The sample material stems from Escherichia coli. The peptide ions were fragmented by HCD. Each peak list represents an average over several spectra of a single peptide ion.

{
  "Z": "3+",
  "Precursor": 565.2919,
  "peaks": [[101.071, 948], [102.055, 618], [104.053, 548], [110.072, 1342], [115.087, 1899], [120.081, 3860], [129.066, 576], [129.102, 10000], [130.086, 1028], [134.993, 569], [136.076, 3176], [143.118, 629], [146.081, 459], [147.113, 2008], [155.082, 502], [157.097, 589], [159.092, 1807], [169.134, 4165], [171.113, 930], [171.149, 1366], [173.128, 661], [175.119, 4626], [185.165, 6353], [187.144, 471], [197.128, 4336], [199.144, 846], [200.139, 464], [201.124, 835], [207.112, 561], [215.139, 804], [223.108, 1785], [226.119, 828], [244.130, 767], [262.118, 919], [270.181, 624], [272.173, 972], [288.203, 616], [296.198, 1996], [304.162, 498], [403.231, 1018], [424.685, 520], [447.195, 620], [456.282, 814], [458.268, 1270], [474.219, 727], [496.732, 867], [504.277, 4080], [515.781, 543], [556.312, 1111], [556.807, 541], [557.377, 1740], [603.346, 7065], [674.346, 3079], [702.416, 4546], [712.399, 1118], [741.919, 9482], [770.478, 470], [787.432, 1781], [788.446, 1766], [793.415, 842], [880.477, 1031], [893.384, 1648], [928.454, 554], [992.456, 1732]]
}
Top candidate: KLGMSM[Oxidation]DNVVVTLDR (55%) or KLGM[Oxidation]SMDNVVVTLDR (45%)
These differ only in where the modification sits.
Protein match: Beta-ketoacyl-[acyl-carrier-protein] synthase III (fabH, P0A6R0)
Residues: 257-271
Taxon: Escherichia coli
Assigned peaks (top candidate):
y1: 175.119
y3: 403.231
y4: 504.277
y5: 603.346
y6: 702.416
y8^2: 458.268
y9^2: 515.781
b8: 893.384
b8^2: 447.195
b9: 992.456
b9^2: 496.732
y4-17^2: 244.130
b4-17^2: 207.112
b9-64: 928.454
immonium M: 104.053